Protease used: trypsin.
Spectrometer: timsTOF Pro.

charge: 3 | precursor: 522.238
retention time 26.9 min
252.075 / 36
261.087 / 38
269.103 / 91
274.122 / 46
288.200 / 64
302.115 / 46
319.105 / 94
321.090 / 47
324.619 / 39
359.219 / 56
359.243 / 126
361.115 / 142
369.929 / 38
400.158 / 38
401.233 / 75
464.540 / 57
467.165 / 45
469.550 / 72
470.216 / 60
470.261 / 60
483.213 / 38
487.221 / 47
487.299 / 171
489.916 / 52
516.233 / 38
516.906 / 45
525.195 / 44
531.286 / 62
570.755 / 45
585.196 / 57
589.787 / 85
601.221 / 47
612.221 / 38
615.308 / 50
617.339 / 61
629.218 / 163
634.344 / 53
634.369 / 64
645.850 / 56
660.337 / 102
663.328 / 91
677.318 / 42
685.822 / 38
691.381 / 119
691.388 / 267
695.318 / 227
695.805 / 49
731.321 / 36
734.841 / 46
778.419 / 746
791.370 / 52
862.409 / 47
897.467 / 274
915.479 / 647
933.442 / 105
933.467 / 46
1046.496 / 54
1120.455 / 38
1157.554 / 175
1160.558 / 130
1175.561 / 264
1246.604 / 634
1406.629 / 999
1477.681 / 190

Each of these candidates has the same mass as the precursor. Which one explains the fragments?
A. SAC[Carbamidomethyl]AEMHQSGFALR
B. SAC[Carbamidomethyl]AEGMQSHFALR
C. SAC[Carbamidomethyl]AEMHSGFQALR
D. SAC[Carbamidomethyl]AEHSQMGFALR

The answer is C.

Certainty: almost certain
Peak labels: 288.200 is y2, 359.243 is y3, 487.299 is y4, 634.369 is y5, 691.388 is y6, 778.419 is y7, 915.479 is y8, 1175.561 is y10, 1246.604 is y11, 1406.629 is y12, 469.550 is y12+++, 1477.681 is y13, 319.105 is b3, 695.805 is b13++, 617.339 is y5-NH3, 897.467 is y8-H2O, 1157.554 is y10-H2O, 695.318 is y12-NH3++, 516.233 is precursor-H2O+++, 361.115 is int C[Carbamidomethyl]AE